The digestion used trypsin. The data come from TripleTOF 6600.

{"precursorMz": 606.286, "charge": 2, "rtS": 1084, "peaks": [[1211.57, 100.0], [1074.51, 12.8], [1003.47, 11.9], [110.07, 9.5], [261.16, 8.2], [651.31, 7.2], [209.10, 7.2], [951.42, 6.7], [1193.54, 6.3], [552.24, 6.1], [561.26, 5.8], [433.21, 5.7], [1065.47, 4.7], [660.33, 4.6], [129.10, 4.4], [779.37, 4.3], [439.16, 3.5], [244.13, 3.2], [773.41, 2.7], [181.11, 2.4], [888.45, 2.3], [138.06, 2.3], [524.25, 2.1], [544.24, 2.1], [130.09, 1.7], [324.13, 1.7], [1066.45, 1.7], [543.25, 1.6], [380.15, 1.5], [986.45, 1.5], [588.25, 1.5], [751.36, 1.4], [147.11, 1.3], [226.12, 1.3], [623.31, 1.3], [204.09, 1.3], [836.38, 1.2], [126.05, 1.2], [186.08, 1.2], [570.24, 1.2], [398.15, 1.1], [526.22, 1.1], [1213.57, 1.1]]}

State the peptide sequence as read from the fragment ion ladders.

Precursor: m/z 606.286; charge: 2+; neutral mass: 1210.557 Da.

From the C-terminus, the y series, with water plus one proton (19.018) as its origin:
y1 147.11: +128.09 = K
y2 261.16: +114.05 = N
y4 433.21: +172.05 = possibly D + G
y5 561.26: +128.05 = Q
y6 660.33: +99.07 = V
y7 773.41: +113.08 = L/I
y8 888.45: +115.04 = D
y9 1003.47: +115.02 = D
y10 1074.51: +71.04 = A
Taking the last y ion from MH+ leaves 137.05 = H

Here is the b series, read from the N-terminus and starting from a proton (1.007):
b2 209.10: +208.09 = possibly A + H
b3 324.13: +115.03 = D
b4 439.16: +115.03 = D
b5 552.24: +113.08 = L/I
b6 651.31: +99.07 = V
b7 779.37: +128.06 = Q
b8 836.38: +57.01 = G
b9 951.42: +115.04 = D
b10 1065.47: +114.05 = N
Final b -> MH+ less water: 128.08 = K

Assigned peptide HADDIVQGDNK, theoretical mass 1210.558 Da. The steps do not tell L from I, so the letters chosen there are not shown by the ladders.

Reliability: almost certain, 99%
What each peak is: 1211.57 -> parent | 1074.51 -> y10 | 1003.47 -> y9 | 110.07 -> Imm-H | 261.16 -> y2 | 651.31 -> b6 | 209.10 -> b2 | 951.42 -> b9 | 552.24 -> b5 | 561.26 -> y5 | 433.21 -> y4 | 1065.47 -> b10 | 660.33 -> y6 | 129.10 -> y1-H2O | 779.37 -> b7 | 439.16 -> b4 | 244.13 -> y2-NH3 | 773.41 -> y7 | 181.11 -> a2 | 888.45 -> y8 | 524.25 -> a5 | 544.24 -> y5-NH3 | 130.09 -> y1-NH3 | 324.13 -> b3 | 543.25 -> y5-H2O | 986.45 -> y9-NH3 | 147.11 -> y1 | 623.31 -> a6 | 836.38 -> b8